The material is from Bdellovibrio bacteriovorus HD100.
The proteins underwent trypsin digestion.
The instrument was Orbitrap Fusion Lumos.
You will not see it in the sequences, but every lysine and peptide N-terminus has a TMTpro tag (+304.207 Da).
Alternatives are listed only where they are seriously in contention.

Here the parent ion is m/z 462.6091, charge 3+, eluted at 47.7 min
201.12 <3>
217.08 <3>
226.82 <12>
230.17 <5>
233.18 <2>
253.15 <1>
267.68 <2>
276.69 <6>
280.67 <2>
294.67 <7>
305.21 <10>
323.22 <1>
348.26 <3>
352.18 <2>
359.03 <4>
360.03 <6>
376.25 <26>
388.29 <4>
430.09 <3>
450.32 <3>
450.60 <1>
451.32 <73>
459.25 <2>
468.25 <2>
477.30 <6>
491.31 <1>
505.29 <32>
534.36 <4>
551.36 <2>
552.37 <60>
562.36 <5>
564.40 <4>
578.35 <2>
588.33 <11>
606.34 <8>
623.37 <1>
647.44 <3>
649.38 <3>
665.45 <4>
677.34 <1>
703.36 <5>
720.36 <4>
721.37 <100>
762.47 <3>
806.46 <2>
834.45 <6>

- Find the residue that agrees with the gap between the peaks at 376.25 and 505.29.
  The interval measures 129.04 and matches glutamate (E), residue mass 129.04.

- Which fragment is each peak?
  y1 +K 451.32 | y2 +T 552.37 | y2(2+) 276.69 | y3 +L 665.45 | b1 +A 376.25 | b2 +E 505.29 | b3 +T 606.34 | b4 +D 721.37 | b5 +L 834.45 | y2-H2O 534.36 | y2-H2O(2+) 267.68 | y3-H2O 647.44 | y4-H2O 762.47 | b3-H2O 588.33 | b4-H2O 703.36 | a1 348.26 | a2 477.30 | a3 578.35 | a5 806.46 | int TD 217.08 | tag ion 305.21

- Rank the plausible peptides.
  AETDLTK
Confidence in the match: 99%

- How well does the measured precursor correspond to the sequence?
  Expected m/z 462.6092; deviation -0.3 ppm.

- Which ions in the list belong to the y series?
  y1, y2 and y3.